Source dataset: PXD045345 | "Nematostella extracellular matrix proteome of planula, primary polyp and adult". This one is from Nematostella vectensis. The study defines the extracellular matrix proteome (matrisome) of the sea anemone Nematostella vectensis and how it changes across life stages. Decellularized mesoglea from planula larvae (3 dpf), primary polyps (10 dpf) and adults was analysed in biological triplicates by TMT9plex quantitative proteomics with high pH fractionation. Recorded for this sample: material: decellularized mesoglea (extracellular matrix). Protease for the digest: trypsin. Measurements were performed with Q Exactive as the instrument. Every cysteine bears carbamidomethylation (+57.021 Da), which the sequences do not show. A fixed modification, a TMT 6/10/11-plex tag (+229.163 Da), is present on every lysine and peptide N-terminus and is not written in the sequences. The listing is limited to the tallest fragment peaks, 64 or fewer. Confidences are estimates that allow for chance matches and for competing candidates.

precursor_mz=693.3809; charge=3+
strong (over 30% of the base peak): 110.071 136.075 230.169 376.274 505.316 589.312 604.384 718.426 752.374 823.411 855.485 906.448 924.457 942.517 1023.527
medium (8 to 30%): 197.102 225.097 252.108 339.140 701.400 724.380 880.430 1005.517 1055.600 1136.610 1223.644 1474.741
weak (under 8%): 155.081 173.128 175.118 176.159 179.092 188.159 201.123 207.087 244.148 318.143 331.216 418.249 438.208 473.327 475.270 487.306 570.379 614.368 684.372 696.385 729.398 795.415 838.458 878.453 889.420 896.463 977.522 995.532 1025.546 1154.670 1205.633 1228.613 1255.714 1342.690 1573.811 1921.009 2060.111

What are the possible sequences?
TSGNYATVISHNVEK
Match confidence: 99%
Next best: nothing close

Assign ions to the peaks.
110.071 imm(H); 136.075 imm(Y); 173.128 int(TV-CO); 197.102 int(SH-CO); 201.123 int(TV); 207.087 int(SH-H2O); 225.097 int(SH); 230.169 intact tag; 252.108 int(HN); 331.216 b1; 339.140 int(SHN); 376.274 y1; 418.249 b2; 438.208 int(SHNV); 475.270 b3; 487.306 y2-H2O; 505.316 y2; 589.312 b4; 604.384 y3; 701.400 y4-NH3; 718.426 y4; 724.380 a5; 752.374 b5; 795.415 a6; 823.411 b6; 838.458 y5-NH3; 855.485 y5; 896.463 a7; 906.448 b7-H2O; 924.457 b7; 942.517 y6; 995.532 a8; 1005.517 b8-H2O; 1023.527 b8; 1055.600 y7; 1136.610 b9; 1154.670 y8; 1205.633 b10-H2O; 1223.644 b10; 1255.714 y9; 1342.690 b11-H2O; 1474.741 b12; 1573.811 b13

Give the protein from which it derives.
Large ribosomal subunit protein uL2 (NEMVEDRAFT_v1g234970, A7S5T9), residues 129 to 143.

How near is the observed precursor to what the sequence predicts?
0.0 ppm, based on a calculated m/z of 693.3809.